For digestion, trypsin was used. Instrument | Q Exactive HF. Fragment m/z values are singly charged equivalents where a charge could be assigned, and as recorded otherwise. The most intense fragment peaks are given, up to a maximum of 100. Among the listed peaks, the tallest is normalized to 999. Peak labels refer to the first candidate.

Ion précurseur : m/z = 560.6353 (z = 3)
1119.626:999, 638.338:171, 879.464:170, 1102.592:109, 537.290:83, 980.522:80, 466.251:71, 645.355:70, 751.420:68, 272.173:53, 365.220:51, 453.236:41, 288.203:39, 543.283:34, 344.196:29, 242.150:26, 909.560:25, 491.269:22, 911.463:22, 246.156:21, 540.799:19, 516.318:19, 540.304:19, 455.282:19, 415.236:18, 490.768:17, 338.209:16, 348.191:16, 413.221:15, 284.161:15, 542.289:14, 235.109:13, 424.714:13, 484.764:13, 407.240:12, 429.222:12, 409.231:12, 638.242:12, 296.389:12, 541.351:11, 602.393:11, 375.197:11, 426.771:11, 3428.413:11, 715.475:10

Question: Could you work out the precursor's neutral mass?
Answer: The value is 1678.884 Da, the product of (m/z − 1.00728) and 3.

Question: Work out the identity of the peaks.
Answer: 272.173 is y2, 409.231 is y3, 466.251 is y4, 537.290 is y5, 638.338 is y6, 751.420 is y7, 980.522 is y10, 490.768 is y10^2+, 540.304 is y11^2+, 242.150 is b2, 338.209 is b3-17, 453.236 is b4-17, 911.463 is b9-18

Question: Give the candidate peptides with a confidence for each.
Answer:
  QLLDMVTGALTAGHPR: 0.99